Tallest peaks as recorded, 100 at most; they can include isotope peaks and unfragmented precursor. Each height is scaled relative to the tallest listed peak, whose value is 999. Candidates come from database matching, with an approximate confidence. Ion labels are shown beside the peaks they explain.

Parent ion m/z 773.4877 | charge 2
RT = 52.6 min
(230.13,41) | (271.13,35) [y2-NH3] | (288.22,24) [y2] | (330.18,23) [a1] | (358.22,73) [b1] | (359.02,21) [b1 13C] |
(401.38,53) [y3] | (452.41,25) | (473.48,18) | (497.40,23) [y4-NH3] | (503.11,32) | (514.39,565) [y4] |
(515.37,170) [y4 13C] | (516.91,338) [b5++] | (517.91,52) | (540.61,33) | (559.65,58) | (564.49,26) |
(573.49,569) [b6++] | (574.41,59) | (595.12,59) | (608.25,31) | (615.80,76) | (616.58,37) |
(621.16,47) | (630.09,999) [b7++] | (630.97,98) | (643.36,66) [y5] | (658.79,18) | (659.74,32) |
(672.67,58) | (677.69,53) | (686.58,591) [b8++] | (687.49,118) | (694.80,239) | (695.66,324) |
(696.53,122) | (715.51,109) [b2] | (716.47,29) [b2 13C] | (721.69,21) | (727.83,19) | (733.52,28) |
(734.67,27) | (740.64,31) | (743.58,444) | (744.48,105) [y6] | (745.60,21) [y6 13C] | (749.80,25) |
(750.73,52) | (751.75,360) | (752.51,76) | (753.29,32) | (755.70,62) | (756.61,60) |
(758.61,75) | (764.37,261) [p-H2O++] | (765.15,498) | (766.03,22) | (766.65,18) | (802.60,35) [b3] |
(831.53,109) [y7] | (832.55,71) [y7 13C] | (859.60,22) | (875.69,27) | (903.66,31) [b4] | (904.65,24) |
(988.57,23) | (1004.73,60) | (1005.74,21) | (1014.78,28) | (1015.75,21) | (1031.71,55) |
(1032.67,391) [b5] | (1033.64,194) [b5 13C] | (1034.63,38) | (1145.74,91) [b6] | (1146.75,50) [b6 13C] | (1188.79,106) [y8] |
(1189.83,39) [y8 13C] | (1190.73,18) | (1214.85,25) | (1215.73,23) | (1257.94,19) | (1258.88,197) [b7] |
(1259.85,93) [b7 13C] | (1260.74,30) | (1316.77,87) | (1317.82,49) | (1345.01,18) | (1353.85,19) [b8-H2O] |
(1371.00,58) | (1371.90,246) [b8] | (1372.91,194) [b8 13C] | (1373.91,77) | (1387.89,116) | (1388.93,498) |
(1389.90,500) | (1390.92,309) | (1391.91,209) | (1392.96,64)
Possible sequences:
* [+229.1629]-QK[+229.1629]STELLIR: 99%
Elemental formula: C63[13C]8H126N16[15N]2O19
Theoretical neutral mass: 1544.9656 Da
Cleavages seen: 8 of 8
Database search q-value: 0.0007
Peptide ends: one end was not made by the enzyme

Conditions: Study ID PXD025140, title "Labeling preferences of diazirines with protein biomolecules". The sample analysed here came from Homo sapiens. The study evaluates how alkyl and aryl diazirine photoaffinity probes label amino acids, single proteins and the whole cell proteome. Neuroblastoma cells were treated with a panel of diazirine probes, irradiated, and labelled proteins were click-tagged with biotin, enriched and quantified by TMT multiplexing. The sample: strain: SK-N-SH; material: cells; extract: streptavidin enrichment of probe-labelled proteins, tryptic peptides; fraction: fraction 4. The sample was digested using trypsin. Precursors were fragmented using CID; instrument: Orbitrap Fusion. Expect fragment mass errors of up to 0.5 m/z.